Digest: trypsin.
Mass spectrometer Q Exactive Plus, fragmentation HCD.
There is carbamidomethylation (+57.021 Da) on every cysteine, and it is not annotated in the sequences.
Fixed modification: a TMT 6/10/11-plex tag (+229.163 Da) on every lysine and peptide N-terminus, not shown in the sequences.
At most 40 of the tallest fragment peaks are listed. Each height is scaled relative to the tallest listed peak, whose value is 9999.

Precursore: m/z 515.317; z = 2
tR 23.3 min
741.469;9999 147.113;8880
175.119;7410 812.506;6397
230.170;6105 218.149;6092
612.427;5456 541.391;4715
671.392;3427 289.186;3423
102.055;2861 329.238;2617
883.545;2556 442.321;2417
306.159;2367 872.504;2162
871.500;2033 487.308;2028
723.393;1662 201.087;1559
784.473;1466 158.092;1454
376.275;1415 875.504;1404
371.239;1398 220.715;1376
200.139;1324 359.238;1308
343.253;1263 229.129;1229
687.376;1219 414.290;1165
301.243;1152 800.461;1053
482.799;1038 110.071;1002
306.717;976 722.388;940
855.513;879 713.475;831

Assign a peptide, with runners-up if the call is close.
{"LAGAEIAR": 0.98}

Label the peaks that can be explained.
m/z 175.119: y1
m/z 230.170: whole tag
m/z 671.392: b5
m/z 102.055: immonium E
m/z 784.473: b6
m/z 158.092: y1-NH3
m/z 359.238: y3
m/z 343.253: b1
m/z 229.129: y2-NH3
m/z 687.376: y7
m/z 414.290: b2
m/z 855.513: b7

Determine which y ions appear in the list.
y1, y3 and y7.

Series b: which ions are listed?
b1, b2, b5, b6 and b7.